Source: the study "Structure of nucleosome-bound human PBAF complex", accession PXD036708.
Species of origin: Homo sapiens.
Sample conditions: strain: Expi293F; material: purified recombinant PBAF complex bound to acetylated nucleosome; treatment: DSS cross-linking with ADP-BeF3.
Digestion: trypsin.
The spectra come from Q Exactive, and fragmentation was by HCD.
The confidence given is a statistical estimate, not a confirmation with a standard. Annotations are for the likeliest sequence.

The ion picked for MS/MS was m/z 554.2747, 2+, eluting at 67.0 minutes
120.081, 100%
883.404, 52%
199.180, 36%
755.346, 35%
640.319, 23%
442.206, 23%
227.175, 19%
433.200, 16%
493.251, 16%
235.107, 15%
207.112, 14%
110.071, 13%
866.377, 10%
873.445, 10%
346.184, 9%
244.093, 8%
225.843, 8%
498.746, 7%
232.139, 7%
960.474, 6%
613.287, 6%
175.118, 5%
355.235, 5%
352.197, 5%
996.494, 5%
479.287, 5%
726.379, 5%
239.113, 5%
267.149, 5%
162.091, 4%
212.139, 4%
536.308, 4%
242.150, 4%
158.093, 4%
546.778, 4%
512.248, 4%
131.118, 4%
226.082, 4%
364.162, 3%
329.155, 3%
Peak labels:
mz,ion
512.248,y4
613.287,y5 +T
726.379,y6 +I
873.445,y7 +F
960.474,y8 +S
235.107,b2 +FS
244.093,y2-H2O
364.162,b3-H2O
207.112,a2
352.197,internal-ITH
110.071,H immonium
120.081,F immonium
Call: FSFITHLQD (fairly high)
Chemical formula: C52H74N12O15
Share of listed intensity explained: 36%
Cleavages seen: 5 of 8
Taxon: Homo sapiens
Stretches of unproven order: H6-D9